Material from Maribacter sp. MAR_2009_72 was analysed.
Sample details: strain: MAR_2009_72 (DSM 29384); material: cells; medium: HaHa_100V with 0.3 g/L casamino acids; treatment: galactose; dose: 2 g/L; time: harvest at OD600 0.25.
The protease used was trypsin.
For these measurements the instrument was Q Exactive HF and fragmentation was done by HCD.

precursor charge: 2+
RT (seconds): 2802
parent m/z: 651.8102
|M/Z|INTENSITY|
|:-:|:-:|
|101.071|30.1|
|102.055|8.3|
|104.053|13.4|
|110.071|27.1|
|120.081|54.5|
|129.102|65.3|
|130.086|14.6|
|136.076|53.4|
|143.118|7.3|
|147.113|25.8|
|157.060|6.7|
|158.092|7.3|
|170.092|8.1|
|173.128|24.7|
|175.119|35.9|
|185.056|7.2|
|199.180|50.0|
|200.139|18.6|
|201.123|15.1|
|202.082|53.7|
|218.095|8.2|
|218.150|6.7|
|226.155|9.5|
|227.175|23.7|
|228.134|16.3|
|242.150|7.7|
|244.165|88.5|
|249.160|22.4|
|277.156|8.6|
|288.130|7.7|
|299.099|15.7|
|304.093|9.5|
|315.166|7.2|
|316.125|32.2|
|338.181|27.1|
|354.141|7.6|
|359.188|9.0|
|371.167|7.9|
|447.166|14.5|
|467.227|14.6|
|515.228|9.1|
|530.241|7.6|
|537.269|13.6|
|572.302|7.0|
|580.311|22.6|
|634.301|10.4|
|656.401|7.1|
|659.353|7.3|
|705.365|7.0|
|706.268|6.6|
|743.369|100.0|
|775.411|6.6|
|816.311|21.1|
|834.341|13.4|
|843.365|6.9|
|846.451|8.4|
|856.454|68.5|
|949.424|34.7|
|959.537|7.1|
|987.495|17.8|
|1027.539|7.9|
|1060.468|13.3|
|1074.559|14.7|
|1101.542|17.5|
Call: SNNMIYIEYR [confident, 99%]
Modifications: none
Precursor mass error: -1.2 ppm
Explained intensity: 40%
Bond coverage: 8 of 9
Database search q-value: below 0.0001
Assignments:
175.119 → y(1)
338.181 → y(2)
467.227 → y(3)
580.311 → y(4)
743.369 → y(5)
856.454 → y(6)
987.495 → y(7)
1101.542 → y(8)
202.082 → b(2)
316.125 → b(3)
447.166 → b(4)
158.092 → y(1)-NH3
185.056 → b(2)-NH3
299.099 → b(3)-NH3
288.130 → a(3)
102.055 → immonium E
104.053 → immonium M
136.076 → immonium Y